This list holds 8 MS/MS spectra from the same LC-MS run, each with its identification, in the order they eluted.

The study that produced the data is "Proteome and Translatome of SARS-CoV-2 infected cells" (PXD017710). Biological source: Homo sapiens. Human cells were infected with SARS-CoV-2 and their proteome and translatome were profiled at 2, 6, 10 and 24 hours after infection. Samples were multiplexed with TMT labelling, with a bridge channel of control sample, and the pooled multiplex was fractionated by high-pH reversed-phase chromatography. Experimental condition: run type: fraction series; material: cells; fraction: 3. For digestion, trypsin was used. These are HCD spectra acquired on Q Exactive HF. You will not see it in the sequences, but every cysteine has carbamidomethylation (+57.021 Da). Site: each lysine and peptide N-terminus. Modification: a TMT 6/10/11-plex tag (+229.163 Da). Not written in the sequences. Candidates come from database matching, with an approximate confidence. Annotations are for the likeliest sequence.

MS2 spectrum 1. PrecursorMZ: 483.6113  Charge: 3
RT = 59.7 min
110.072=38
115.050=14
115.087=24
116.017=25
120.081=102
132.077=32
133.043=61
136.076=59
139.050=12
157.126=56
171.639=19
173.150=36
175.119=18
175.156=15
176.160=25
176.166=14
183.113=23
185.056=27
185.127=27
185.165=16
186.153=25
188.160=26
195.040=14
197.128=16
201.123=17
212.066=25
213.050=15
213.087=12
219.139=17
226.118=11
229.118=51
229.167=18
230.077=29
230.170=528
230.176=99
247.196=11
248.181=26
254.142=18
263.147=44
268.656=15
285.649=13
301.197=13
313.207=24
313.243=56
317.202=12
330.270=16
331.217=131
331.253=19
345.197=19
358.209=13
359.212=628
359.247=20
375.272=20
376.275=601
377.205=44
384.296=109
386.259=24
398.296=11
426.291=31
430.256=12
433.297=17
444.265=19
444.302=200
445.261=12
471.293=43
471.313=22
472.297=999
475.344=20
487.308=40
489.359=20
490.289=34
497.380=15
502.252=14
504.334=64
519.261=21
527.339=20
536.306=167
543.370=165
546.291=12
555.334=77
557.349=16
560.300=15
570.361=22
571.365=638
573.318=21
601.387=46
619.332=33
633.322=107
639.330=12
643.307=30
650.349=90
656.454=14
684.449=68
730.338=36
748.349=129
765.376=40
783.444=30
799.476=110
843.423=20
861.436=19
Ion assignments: y1 (376.275) | y2 (536.306) | y2++ (268.656) | y3 (650.349) | y4 (765.376) | b1 (359.212) | b2 (472.297) | b3 (571.365) | b4 (684.449) | b5 (799.476) | y1-NH3 (359.247) | y3-NH3 (633.322) | y4-NH3 (748.349) | y5-NH3 (861.436) | a1 (331.217) | a2 (444.302) | a3 (543.370) | a4 (656.454) | internal LD-CO (201.123) | internal LD (229.118) | internal DN (230.077) | imm C(cam) (133.043) | intact tag (230.170)
Assignment: ELVLDNCK
Match probability: 0.99
Modifications: only the fixed ones | Calculated mass: 1447.8110 Da | Intensity explained: 69% | Taxon: Homo sapiens | Neutral mass: 1447.812 Da

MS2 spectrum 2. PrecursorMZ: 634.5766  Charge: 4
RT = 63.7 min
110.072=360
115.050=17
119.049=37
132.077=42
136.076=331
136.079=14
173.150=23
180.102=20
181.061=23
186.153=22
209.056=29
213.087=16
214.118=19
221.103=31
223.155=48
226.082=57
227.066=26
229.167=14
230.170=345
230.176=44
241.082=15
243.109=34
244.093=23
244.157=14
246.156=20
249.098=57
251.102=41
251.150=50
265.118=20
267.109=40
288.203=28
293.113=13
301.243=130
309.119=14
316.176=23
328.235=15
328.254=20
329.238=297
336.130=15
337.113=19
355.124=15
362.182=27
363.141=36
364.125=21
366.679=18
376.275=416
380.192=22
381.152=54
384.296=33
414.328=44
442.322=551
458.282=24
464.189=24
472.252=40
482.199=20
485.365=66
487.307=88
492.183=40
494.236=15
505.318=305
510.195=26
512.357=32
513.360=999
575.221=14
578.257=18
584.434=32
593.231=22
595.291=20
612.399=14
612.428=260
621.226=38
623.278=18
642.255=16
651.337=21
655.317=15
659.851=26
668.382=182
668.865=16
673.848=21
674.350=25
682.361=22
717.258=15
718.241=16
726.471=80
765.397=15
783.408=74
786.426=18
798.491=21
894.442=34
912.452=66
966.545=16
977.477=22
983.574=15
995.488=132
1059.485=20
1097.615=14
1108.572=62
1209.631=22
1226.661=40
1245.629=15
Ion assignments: y1 (376.275) | y2 (505.318) | y3 (668.382) | y4 (783.408) | y5 (912.452) | y6 (1059.485) | y8++ (655.317) | b1 (329.238) | b2 (442.322) | b3 (513.360) | b4 (612.428) | b5 (726.471) | b7 (983.574) | b8 (1097.615) | b9 (1226.661) | b10++ (682.361) | y2-H2O (487.307) | y2-H2O++ (244.157) | y4-H2O (765.397) | y5-H2O (894.442) | y6-CH4SO (995.488) | y7-CH4SO (1108.572) | y8-CH4SO (1245.629) | b7-NH3 (966.545) | b9-NH3 (1209.631) | b10-NH3++ (673.848) | a1 (301.243) | a2 (414.328) | a3 (485.365) | a4 (584.434) | internal VN (214.118) | internal HL-CO (223.155) | internal EN-H2O (226.082) | internal NQ (243.109) | internal EN (244.093) | internal EH-H2O (249.098) | internal HL (251.150) | internal YE-CO (265.118) | internal EH (267.109) | internal YE (293.113) | internal EHL-H2O (362.182) | internal NEH-H2O (363.141) | internal EHL (380.192) | internal NEH (381.152) | internal NEHL (494.236) | internal ENEH (510.195) | imm H (110.072) | imm Y (136.076) | intact tag (230.170) | b10-NH3++ M+1 (674.350)
Assignment: VLAVNQENEHLM[Oxidation]EDYEK
Match probability: 0.99
Modifications: oxidation on M12 | Calculated mass: 2534.2728 Da | Intensity explained: 83% | Taxon: Homo sapiens | Neutral mass: 2534.277 Da

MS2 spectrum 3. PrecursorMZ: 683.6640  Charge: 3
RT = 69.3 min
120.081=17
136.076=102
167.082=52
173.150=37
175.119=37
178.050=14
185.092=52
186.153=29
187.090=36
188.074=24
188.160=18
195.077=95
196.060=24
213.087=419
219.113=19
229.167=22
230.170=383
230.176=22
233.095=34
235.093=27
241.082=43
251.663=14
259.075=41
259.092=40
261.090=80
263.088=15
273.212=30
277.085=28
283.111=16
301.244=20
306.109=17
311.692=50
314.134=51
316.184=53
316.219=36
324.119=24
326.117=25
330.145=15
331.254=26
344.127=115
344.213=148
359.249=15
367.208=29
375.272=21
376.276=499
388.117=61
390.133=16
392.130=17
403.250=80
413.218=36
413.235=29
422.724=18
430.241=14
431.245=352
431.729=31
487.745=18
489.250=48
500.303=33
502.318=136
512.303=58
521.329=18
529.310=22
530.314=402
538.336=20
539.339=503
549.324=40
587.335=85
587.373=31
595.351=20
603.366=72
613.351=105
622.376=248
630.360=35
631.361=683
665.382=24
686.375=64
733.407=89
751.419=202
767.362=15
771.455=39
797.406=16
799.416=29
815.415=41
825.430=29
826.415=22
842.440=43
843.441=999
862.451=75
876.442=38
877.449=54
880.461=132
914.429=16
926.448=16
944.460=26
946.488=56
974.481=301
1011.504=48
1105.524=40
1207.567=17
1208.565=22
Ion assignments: y1 (376.276) | y2 (539.339) | y3 (686.375) | y4 (815.415) | y5 (944.460) | b1 (344.213) | b2 (431.245) | b3 (530.314) | b4 (631.361) | b6 (843.441) | b7 (974.481) | b8 (1105.524) | y1-NH3 (359.249) | y2-H2O (521.329) | y3-CH4SO (622.376) | y4-CH4SO (751.419) | y4-H2O (797.406) | y5-CH4SO (880.461) | y5-H2O (926.448) | y6-CH4SO (1011.504) | b2-H2O (413.235) | b3-H2O (512.303) | b4-H2O (613.351) | b6-H2O (825.430) | b6-NH3 (826.415) | a1 (316.219) | a2 (403.250) | a3 (502.318) | a4 (603.366) | a7 (946.488) | internal PD-CO (185.092) | internal PD (213.087) | internal ME-CO (233.095) | internal MM-CO (235.093) | internal EE-H2O (241.082) | internal EM[Oxidation]-H2O (259.075) | internal EE (259.092) | internal ME (261.090) | internal MM (263.088) | internal EM[Oxidation] (277.085) | internal TPD (314.134) | internal PDM (344.127) | internal MEE (390.133) | internal MME (392.130) | imm Y (136.076) | intact tag (230.170)
Assignment: NSVTPDMMEEM[Oxidation]YK
Match probability: 0.99
Modifications: oxidation on M11 | Calculated mass: 2047.9670 Da | Intensity explained: 80% | Taxon: Homo sapiens | Neutral mass: 2047.970 Da

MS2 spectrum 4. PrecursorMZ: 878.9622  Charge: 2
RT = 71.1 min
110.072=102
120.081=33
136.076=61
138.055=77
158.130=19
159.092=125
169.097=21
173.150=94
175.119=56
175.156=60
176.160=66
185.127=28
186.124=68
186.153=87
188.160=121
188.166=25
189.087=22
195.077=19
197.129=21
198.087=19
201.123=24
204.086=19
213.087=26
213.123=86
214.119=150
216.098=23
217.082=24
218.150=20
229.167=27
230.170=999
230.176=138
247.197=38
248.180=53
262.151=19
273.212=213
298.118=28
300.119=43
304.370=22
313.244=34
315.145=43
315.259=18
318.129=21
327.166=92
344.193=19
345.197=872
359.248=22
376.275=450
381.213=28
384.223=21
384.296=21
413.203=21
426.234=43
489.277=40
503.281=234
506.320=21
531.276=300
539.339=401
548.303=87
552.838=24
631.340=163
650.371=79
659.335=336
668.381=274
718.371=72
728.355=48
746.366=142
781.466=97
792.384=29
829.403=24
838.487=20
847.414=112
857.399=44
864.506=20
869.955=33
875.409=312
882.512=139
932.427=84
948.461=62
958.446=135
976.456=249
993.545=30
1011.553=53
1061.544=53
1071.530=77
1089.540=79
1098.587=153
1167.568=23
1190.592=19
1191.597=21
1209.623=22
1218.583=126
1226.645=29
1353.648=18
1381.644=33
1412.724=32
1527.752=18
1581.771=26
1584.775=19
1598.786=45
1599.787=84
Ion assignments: y1 (376.275) | y2 (539.339) | y3 (668.381) | y4 (781.466) | y5 (882.512) | y6 (1011.553) | y7 (1098.587) | y8 (1226.645) | y9 (1412.724) | b1 (345.197) | b2 (531.276) | b3 (659.335) | b4 (746.366) | b5 (875.409) | b6 (976.456) | b7 (1089.540) | b8 (1218.583) | b9 (1381.644) | y1-NH3 (359.248) | y3-H2O (650.371) | y5-H2O (864.506) | y6-H2O (993.545) | y8-NH3 (1209.623) | b4-H2O (728.355) | b5-H2O (857.399) | b6-H2O (958.446) | b7-H2O (1071.530) | a2 (503.281) | a3 (631.340) | a4 (718.371) | a5 (847.414) | a6 (948.461) | a7 (1061.544) | a8 (1190.592) | a9 (1353.648) | precursor-H2O++ (869.955) | internal SE-CO (189.087) | internal QS-H2O (198.087) | internal QS (216.098) | internal SE (217.082) | internal SET-H2O (300.119) | internal WQ (315.145) | internal SET (318.129) | imm Y (136.076) | imm W (159.092) | intact tag (230.170) | a8 M+1 (1191.597)
Assignment: DWQSETIEYK
Match probability: 0.99
Modifications: only the fixed ones | Calculated mass: 1755.9085 Da | Intensity explained: 72% | Taxon: Homo sapiens | Neutral mass: 1755.910 Da

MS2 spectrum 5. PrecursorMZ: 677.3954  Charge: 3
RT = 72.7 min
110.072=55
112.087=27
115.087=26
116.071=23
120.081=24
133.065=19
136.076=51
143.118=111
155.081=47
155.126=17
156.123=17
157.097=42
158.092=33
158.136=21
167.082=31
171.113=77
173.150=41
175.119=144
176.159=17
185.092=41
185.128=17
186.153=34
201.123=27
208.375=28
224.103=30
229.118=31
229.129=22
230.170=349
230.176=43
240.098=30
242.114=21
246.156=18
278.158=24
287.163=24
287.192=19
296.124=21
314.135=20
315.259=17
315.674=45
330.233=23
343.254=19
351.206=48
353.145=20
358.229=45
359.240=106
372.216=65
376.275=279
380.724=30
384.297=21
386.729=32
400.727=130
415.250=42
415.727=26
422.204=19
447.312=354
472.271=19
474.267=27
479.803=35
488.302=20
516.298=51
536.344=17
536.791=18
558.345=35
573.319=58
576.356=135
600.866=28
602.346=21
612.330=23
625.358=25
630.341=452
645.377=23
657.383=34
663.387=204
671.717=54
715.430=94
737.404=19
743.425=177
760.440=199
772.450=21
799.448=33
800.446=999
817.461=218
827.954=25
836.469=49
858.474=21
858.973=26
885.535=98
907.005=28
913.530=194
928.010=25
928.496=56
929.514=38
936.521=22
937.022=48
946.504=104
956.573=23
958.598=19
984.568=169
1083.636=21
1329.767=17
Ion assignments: y1 (175.119) | y2 (246.156) | y3 (359.240) | y4 (474.267) | y6++ (351.206) | y7++ (415.727) | y9++ (536.791) | b1 (343.254) | b4 (958.598) | b4++ (479.803) | b5++ (536.344) | b6++ (600.866) | b7 (1329.767) | b10++ (836.469) | y1-NH3 (158.092) | y2-NH3 (229.129) | b10-NH3++ (827.954) | a1 (315.259) | precursor-NH3+++ (671.717) | imm R-NH3 (112.087) | intact tag (230.170)
Assignment: LKEELEEARDIAR
Match probability: 0.90
Modifications: only the fixed ones | Calculated mass: 2029.1573 Da | Intensity explained: 16% | Taxon: Homo sapiens | Neutral mass: 2029.164 Da
Another precursor seems to contribute: GAGTGGLGLAVEGPSEAK (3+, m/z 677.05): b2 (358.229) | y1 (376.275) | b3 (415.250) | y2 (447.312) | b4 (516.298) | b5 (573.319) | y3 (576.356) | b6 (630.341) | y4 (663.387) | b7 (743.425) | y5 (760.440) | b8 (800.446) | y6 (817.461) | b9 (913.530) | y7 (946.504) | b10 (984.568) | b11 (1083.636)

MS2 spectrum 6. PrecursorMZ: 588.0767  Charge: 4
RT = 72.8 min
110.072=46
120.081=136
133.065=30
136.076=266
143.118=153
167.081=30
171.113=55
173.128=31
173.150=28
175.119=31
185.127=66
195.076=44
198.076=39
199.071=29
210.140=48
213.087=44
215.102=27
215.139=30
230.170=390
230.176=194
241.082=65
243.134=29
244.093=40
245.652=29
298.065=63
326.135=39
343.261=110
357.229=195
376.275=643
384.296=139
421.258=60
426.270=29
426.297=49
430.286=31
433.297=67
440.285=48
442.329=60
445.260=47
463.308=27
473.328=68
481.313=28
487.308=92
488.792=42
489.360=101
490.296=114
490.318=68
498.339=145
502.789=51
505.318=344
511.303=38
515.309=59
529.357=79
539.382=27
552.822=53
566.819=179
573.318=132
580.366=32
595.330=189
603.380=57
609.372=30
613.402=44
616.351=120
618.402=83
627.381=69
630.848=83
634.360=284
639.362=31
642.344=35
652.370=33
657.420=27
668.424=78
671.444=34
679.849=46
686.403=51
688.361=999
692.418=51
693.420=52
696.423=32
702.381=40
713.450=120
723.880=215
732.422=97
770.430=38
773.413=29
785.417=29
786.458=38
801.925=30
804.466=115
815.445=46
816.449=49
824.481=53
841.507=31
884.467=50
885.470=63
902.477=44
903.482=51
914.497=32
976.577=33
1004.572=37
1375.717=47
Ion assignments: y1 (376.275) | y2 (505.318) | y3 (634.360) | y5 (804.466) | b4 (713.450) | b4++ (357.229) | b5 (841.507) | b5++ (421.258) | b6 (1004.572) | b6++ (502.789) | b7++ (566.819) | b8++ (595.330) | b9++ (630.848) | b10 (1375.717) | b10++ (688.361) | b11++ (723.880) | b12++ (773.413) | b13++ (801.925) | y2-H2O (487.308) | y3-H2O (616.351) | y5-H2O (786.458) | b4-NH3 (696.423) | b5-NH3 (824.481) | b10-NH3++ (679.849) | a6 (976.577) | internal AV-CO (143.118) | internal AV (171.113) | internal LE-CO (215.139) | internal LE (243.134) | internal DQ (244.093) | imm Y (136.076) | intact tag (230.170)
Assignment: VRIDQYQGADAVGLEEK
Match probability: 0.99
Modifications: only the fixed ones | Calculated mass: 2348.2742 Da | Intensity explained: 57% | Taxon: Homo sapiens | Neutral mass: 2348.278 Da

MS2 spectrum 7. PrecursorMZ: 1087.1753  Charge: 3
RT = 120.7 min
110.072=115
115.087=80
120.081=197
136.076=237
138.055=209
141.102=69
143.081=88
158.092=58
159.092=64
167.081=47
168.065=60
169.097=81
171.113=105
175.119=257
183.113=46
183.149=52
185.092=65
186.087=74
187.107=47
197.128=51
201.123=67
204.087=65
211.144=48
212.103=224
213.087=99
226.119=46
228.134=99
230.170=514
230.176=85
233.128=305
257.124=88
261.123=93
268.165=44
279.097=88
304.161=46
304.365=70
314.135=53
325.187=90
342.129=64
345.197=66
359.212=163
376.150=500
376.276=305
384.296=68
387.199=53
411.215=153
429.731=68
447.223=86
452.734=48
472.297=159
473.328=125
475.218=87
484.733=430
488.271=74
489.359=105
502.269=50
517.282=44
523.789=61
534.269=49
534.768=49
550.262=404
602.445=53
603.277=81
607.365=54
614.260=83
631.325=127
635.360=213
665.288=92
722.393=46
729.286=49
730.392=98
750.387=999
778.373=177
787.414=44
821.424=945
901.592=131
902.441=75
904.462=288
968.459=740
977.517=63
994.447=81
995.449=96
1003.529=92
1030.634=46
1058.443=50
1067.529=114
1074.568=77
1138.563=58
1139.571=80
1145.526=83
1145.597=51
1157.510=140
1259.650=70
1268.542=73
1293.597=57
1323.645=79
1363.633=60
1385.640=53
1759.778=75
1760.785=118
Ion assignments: y1 (175.119) | y2 (304.161) | y4 (614.260) | y5 (729.286) | y8 (1058.443) | b1 (359.212) | b2 (472.297) | b3 (635.360) | b4 (750.387) | b5 (821.424) | b6 (968.459) | b7 (1067.529) | b8 (1138.563) | b10 (1323.645) | y1-NH3 (158.092) | y3-CH4SO (387.199) | y4-CH4SO (550.262) | y5-CH4SO (665.288) | y6-CH4SO (778.373) | y8-CH4SO (994.447) | y9-CH4SO (1157.510) | y14-CH4SO (1759.778) | b6-CH4SO (904.462) | b7-CH4SO (1003.529) | b8-CH4SO (1074.568) | b9-CH4SO (1145.597) | b10-CH4SO (1259.650) | a3 (607.365) | a4 (722.393) | internal AAN (257.124) | internal NIP (325.187) | internal PYD (376.150) | internal PYDV (475.218) | internal PYDVQ (603.277) | imm Y (136.076) | intact tag (230.170) | y8-CH4SO M+1 (995.449) | b8 M+1 (1139.571) | y14-CH4SO M+1 (1760.785)
Assignment: ELYDAM[Oxidation]VAANIPYDVQYTDIDYM[Oxidation]ER
Match probability: 0.99
Modifications: oxidation on M6 and oxidation on M23 | Calculated mass: 3258.4940 Da | Intensity explained: 57% | Taxon: Homo sapiens | Neutral mass: 3258.504 Da

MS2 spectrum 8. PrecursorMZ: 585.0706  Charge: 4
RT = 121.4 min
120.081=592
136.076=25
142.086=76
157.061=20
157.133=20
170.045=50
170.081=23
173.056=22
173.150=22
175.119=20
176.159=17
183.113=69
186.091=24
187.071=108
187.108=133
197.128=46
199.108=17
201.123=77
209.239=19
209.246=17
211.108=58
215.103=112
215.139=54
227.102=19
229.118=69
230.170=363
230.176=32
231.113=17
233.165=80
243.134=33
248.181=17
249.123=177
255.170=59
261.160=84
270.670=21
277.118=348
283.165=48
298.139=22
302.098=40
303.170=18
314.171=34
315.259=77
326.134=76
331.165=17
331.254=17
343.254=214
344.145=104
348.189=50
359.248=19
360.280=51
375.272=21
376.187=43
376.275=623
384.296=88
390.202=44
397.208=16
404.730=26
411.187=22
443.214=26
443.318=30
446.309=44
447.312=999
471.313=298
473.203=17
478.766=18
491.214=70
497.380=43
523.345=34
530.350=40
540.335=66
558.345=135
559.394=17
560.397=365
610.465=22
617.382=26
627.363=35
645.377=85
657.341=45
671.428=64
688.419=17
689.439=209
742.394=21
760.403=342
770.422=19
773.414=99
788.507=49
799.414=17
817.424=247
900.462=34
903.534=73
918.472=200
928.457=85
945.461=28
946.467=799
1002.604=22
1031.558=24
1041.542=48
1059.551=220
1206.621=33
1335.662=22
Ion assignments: y1 (376.275) | y2 (447.312) | y3 (560.397) | y4 (689.439) | y5 (788.507) | y6 (903.534) | y7 (1002.604) | b1 (343.254) | b2 (471.313) | b3 (558.345) | b4 (645.377) | b5 (760.403) | b6 (817.424) | b7 (946.467) | b8 (1059.551) | b9 (1206.621) | b10 (1335.662) | y1-NH3 (359.248) | y4-H2O (671.428) | b3-H2O (540.335) | b4-H2O (627.363) | b5-H2O (742.394) | b6-H2O (799.414) | b7-H2O (928.457) | b8-H2O (1041.542) | a1 (315.259) | a2 (443.318) | a3 (530.350) | a4 (617.382) | a7 (918.472) | a8 (1031.558) | internal DG (173.056) | internal GE (187.071) | internal VD-CO (187.108) | internal EV-CO (201.123) | internal EV-H2O (211.108) | internal VD (215.103) | internal EI-CO (215.139) | internal EV (229.118) | internal IF-CO (233.165) | internal EI (243.134) | internal FE-CO (249.123) | internal IF (261.160) | internal FE (277.118) | internal DGE (302.098) | internal VDV (314.171) | internal EVD-H2O (326.134) | internal EVD (344.145) | internal FEV (376.187) | internal EIF (390.202) | internal EVDV (443.214) | internal FEVD (491.214) | imm F (120.081) | intact tag (230.170)
Assignment: LQSSDGEIFEVDVEIAK
Match probability: 0.99
Modifications: only the fixed ones | Calculated mass: 2336.2517 Da | Intensity explained: 85% | Taxon: Homo sapiens | Neutral mass: 2336.253 Da